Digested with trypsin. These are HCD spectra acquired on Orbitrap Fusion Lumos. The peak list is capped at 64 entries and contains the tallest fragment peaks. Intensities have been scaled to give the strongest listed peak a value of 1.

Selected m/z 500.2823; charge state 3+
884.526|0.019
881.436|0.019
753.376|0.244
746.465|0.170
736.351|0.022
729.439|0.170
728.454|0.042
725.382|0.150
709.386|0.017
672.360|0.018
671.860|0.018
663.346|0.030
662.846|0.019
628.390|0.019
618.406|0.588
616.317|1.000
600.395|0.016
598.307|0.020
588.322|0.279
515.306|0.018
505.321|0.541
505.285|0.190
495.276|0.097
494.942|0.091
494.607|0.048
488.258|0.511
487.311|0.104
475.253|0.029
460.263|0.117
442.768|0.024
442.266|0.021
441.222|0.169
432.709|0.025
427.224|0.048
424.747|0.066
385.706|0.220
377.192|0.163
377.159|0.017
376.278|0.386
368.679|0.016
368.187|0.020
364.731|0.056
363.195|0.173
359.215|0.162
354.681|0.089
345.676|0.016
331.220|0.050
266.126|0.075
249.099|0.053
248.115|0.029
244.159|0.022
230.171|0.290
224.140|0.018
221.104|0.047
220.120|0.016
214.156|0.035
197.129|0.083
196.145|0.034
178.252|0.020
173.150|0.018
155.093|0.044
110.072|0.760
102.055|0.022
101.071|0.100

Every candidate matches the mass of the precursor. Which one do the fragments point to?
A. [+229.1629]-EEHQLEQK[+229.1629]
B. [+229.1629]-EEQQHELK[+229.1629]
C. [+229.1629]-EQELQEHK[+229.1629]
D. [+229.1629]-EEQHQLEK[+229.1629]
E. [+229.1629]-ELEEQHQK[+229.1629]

Selected: D, [+229.1629]-EEQHQLEK[+229.1629].

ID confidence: very high, 99%
Marked peaks:
101.071: Q immonium
102.055: E immonium
110.072: H immonium
230.171: whole tag
244.159: y2-H2O 2+
266.126: internal QH
331.220: a1
359.215: b1
364.731: y4-H2O 2+
368.187: b4-H2O 2+
368.679: b4-NH3 2+
376.278: y1
377.192: b4 2+
432.709: b5-NH3 2+
441.222: b5 2+
442.266: y5 2+
442.768: y5 2+ isotope
460.263: a2
487.311: y2-H2O
488.258: b2
494.607: prec-NH3 3+
505.321: y2
588.322: a3
598.307: b3-H2O
600.395: y3-H2O
616.317: b3
618.406: y3
725.382: a4
728.454: y4-H2O
729.439: y4-NH3
736.351: b4-NH3
746.465: y4
753.376: b4
881.436: b5